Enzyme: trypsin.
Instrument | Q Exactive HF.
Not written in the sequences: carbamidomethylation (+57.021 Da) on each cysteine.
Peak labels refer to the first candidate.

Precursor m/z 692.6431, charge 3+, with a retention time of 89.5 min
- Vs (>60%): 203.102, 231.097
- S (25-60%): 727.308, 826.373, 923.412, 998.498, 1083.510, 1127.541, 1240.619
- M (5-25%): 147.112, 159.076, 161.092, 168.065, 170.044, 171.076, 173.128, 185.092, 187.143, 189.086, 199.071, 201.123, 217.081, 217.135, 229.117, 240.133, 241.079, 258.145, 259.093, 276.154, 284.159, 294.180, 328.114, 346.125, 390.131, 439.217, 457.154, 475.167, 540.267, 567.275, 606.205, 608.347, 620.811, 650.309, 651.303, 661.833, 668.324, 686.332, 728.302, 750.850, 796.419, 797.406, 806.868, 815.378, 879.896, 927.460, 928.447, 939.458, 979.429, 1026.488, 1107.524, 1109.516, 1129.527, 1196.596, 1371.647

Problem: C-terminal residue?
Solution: Residue: lysine (K).

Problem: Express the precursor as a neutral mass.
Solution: (m/z − 1.00728) × 3 = 2074.907 Da.

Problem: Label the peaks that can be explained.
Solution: 147.112 -> y1+ +K | 276.154 -> y2+ +E | 439.217 -> y3+ +Y | 540.267 -> y4+ +T | 668.324 -> y5+ +Q | 796.419 -> y6+ +K | 927.460 -> y7+ +M | 998.498 -> y8+ +A | 1127.541 -> y9+ +E | 1240.619 -> y10+ +L | 620.811 -> y10++ | 1371.647 -> y11+ +M | 686.332 -> y11++ | 750.850 -> y12++ +E | 815.378 -> y13++ +E | 879.896 -> y14++ +E | 923.412 -> y15++ +S | 231.097 -> b2+ +TE | 258.145 -> y2-H2O+ | 650.309 -> y5-H2O+ | 651.303 -> y5-NH3+ | 1109.516 -> y9-H2O+ | 806.868 -> y13-NH3++ | 979.429 -> y16-NH3++ | 203.102 -> a2+ | 189.086 -> int. ES-CO | 199.071 -> int. ES-H2O | 217.081 -> int. ES | 241.079 -> int. EE-H2O | 259.093 -> int. EE | 328.114 -> int. ESE-H2O | 346.125 -> int. ESE | 390.131 -> int. EEM | 475.167 -> int. ESEE

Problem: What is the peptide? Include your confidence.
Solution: TESEEEMLEAMKQTYEK (prob. 99%)

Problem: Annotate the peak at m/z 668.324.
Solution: It is y5+ at m/z 668.324: the last 5 residues (QTYEK), charge 1+.